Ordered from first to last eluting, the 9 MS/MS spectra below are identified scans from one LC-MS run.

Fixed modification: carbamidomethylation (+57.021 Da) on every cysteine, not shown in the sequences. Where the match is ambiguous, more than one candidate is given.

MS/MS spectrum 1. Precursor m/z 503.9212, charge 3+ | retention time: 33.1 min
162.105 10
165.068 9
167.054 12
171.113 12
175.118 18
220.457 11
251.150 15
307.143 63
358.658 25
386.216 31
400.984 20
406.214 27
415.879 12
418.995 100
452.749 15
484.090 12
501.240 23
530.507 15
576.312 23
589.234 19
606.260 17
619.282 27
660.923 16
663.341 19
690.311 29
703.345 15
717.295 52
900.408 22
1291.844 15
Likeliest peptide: QPNHEQLSAVVCK
Chance of being right: 90%
Calculated mass: 1508.7406 Da
Precursor neutral mass: 1508.742 Da
Ion assignments: [(307.143, "y2"), (358.658, "b6-H2O(2+)"), (406.214, "y3"), (452.749, "y8(2+)"), (576.312, "y5"), (589.234, "b5-NH3"), (606.260, "b5"), (663.341, "y6"), (717.295, "b6-NH3")]

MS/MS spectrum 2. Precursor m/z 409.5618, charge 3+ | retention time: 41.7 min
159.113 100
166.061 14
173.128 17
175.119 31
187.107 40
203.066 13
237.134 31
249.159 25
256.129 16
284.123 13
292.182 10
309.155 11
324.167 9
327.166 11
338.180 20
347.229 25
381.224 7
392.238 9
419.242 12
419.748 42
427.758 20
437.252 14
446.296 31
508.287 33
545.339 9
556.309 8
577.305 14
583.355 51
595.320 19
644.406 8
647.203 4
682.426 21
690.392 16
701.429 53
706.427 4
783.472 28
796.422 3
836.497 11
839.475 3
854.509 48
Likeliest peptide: ADSVATVHVSIK
Chance of being right: 99%
Calculated mass: 1225.6667 Da
Source protein: Alpha-2-macroglobulin (LOC106580937, A0ABM3DLD8)
Protein's organism: Salmo salar
Precursor neutral mass: 1225.664 Da
Ion assignments: [(292.182, "y5(2+)"), (324.167, "int. HVS"), (338.180, "int. TVH"), (347.229, "y3"), (392.238, "y7(2+)"), (419.242, "y8-NH3(2+)"), (427.758, "y8(2+)"), (437.252, "int. TVHV"), (446.296, "y4"), (583.355, "y5"), (682.426, "y6"), (783.472, "y7"), (836.497, "y8-H2O"), (854.509, "y8")]

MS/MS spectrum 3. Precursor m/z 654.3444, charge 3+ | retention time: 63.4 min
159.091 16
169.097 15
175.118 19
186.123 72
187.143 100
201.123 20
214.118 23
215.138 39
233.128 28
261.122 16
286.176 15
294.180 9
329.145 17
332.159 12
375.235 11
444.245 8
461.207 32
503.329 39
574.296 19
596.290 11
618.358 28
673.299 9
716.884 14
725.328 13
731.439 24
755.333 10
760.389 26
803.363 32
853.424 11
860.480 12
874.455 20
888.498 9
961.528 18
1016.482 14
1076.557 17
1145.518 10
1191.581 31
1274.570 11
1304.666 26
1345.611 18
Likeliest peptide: NVDISKLDDTEIDKTVR
Chance of being right: 99%
Calculated mass: 1960.0113 Da
Source protein: Complement factor H (LOC106595673, A0ABM3CBC1)
Protein's organism: Salmo salar
Precursor neutral mass: 1960.011 Da
Ion assignments: [(175.118, "y1"), (186.123, "a2"), (201.123, "int. IS"), (214.118, "b2"), (329.145, "b3"), (375.235, "y3"), (444.245, "int. DISK"), (503.329, "y4"), (596.290, "y10(2+)"), (618.358, "y5"), (716.884, "y12(2+)"), (731.439, "y6"), (860.480, "y7"), (874.455, "y15(2+)"), (961.528, "y8"), (1076.557, "y9"), (1191.581, "y10"), (1304.666, "y11")]

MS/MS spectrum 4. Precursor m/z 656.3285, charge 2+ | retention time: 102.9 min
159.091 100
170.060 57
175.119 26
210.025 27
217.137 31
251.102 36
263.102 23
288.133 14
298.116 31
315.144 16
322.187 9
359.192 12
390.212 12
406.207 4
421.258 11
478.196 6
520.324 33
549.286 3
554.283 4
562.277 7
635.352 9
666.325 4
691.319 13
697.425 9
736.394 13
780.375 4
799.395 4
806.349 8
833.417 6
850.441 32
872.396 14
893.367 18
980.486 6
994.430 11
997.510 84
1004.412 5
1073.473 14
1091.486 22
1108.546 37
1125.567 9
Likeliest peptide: WQFNTDVVFR
Chance of being right: 99%
Calculated mass: 1310.6408 Da
Source protein: Biotinidase (LOC106570600, A0A1S3M651)
Protein's organism: Salmo salar
Precursor neutral mass: 1310.642 Da
Ion assignments: [(159.091, "immonium W"), (175.119, "y1"), (298.116, "b2-NH3"), (315.144, "b2"), (322.187, "y2"), (421.258, "y3"), (478.196, "int. FNTD"), (520.324, "y4"), (554.283, "y9-H2O(2+)"), (635.352, "y5"), (736.394, "y6"), (833.417, "y7-NH3"), (850.441, "y7"), (980.486, "y8-NH3"), (997.510, "y8"), (1108.546, "y9-NH3"), (1125.567, "y9")]

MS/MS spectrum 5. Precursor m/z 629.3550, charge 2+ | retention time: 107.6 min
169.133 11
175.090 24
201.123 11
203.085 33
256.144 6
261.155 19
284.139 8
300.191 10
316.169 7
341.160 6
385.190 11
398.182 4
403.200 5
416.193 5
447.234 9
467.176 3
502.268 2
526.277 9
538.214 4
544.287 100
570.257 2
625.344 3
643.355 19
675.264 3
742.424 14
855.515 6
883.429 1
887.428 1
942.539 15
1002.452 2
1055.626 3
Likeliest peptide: MAISLVVPWGGK
Chance of being right: 99%
Calculated mass: 1256.6951 Da
Source protein: Apolipoprotein B-100 (apoba, A0A1S3SQ44)
Protein's organism: Salmo salar
Precursor neutral mass: 1256.695 Da
Ion assignments: [(175.090, "a2"), (201.123, "int. IS"), (203.085, "b2"), (256.144, "int. PW-CO"), (261.155, "y3"), (284.139, "int. PW"), (300.191, "int. SLV"), (316.169, "b3"), (341.160, "int. PWG"), (385.190, "b4-H2O"), (398.182, "int. PWGG"), (403.200, "b4"), (447.234, "y4"), (544.287, "y5"), (643.355, "y6"), (742.424, "y7"), (855.515, "y8"), (942.539, "y9"), (1055.626, "y10")]

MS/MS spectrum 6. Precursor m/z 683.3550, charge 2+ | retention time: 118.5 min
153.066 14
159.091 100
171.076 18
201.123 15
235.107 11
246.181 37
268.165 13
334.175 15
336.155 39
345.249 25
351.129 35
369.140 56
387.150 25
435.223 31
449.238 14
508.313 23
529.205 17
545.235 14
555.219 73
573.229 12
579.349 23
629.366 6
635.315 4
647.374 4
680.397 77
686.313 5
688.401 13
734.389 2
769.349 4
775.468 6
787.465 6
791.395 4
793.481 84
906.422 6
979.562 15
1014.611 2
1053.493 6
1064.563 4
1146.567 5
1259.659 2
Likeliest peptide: [Gln->pyro-Glu]-QSSTWLTAYVVK
Chance of being right: 99%
Calculated mass: 1364.6976 Da
Precursor neutral mass: 1364.695 Da
Ion assignments: [(159.091, "immonium W"), (171.076, "a2"), (235.107, "int. AY"), (246.181, "y2"), (334.175, "int. AYV"), (336.155, "int. TAY"), (345.249, "y3"), (369.140, "b4-H2O"), (387.150, "b4"), (435.223, "int. TAYV"), (449.238, "int. LTAY"), (508.313, "y4"), (545.235, "a5"), (555.219, "b5-H2O"), (573.229, "b5"), (579.349, "y5"), (680.397, "y6"), (686.313, "b6"), (769.349, "b7-H2O"), (775.468, "y7-H2O"), (793.481, "y7"), (979.562, "y8")]

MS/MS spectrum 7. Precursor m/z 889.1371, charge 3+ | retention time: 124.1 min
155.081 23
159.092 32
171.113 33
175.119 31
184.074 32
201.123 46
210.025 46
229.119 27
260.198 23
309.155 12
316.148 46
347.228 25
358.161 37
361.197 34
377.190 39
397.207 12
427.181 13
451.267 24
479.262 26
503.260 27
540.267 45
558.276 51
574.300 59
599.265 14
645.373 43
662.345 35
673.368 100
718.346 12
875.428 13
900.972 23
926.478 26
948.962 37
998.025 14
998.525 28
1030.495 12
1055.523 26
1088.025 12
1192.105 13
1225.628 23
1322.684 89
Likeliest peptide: SIDLEIPPPPNAVPGLESDTYISIK
Chance of being right: 90%
Calculated mass: 2664.3898 Da
Source protein: Complement C4 (LOC106612870, A0A1S3T028)
Protein's organism: Salmo salar
Precursor neutral mass: 2664.389 Da
Ion assignments: [(201.123, "b2"), (260.198, "y2"), (309.155, "int. PPN"), (316.148, "b3"), (347.228, "y3"), (358.161, "int. DLE"), (397.207, "int. PGLE"), (479.262, "int. PPNAV"), (503.260, "int. PPPPN"), (540.267, "b5-H2O"), (558.276, "b5"), (574.300, "int. PPPPNA"), (599.265, "int. PGLESD"), (900.972, "y17(2+)"), (926.478, "y8"), (998.025, "y19(2+)"), (998.525, "y19(2+) M+1"), (1055.523, "y9"), (1225.628, "y11"), (1322.684, "y12")]

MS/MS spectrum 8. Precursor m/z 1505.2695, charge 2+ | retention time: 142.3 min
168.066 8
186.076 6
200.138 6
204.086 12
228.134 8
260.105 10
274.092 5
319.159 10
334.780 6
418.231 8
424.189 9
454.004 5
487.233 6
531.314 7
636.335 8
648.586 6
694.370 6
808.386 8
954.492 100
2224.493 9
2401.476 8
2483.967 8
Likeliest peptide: NLMQIDAGLGQVVATDTSQIPYYLVGDK
Chance of being right: 90%
Calculated mass: 3008.5165 Da
Precursor neutral mass: 3008.524 Da
Ion assignments: [(200.138, "a2"), (228.134, "b2"), (260.105, "int. MQ"), (319.159, "y3"), (418.231, "y4"), (424.189, "int. PYY"), (487.233, "b4"), (531.314, "y5"), (636.335, "int. PYYLV"), (694.370, "y6"), (954.492, "y8")]

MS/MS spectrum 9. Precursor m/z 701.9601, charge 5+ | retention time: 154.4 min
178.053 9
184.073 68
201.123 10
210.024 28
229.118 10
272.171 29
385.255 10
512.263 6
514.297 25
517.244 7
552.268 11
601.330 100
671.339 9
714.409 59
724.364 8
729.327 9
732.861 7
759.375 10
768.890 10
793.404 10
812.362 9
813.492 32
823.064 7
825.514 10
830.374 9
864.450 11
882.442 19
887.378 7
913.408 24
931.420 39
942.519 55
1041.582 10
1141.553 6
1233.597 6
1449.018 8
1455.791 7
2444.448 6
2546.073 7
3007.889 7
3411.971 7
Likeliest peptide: KDLCPDTTPPIEDQIAKEVENAVEVISEIPR
Chance of being right: 90%
Calculated mass: 3504.7658 Da
Source protein: Uncharacterized protein LOC106573538 (LOC106573538, A0A1S3MLN9)
Protein's organism: Salmo salar
Precursor neutral mass: 3504.764 Da
Ion assignments: [(201.123, "int. IS"), (229.118, "int. DL"), (272.171, "y2"), (385.255, "y3"), (514.297, "y4"), (517.244, "b4"), (552.268, "int. PPIED"), (601.330, "y5"), (714.409, "y6"), (729.327, "b6"), (812.362, "b7-H2O"), (813.492, "y7"), (830.374, "b7"), (913.408, "b8-H2O"), (931.420, "b8"), (942.519, "y8"), (1041.582, "y9")]

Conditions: The sample was sourced from Salmo salar. Recorded for this sample: material: blood plasma. Enzyme: trypsin. The instrument in this experiment was Q Exactive.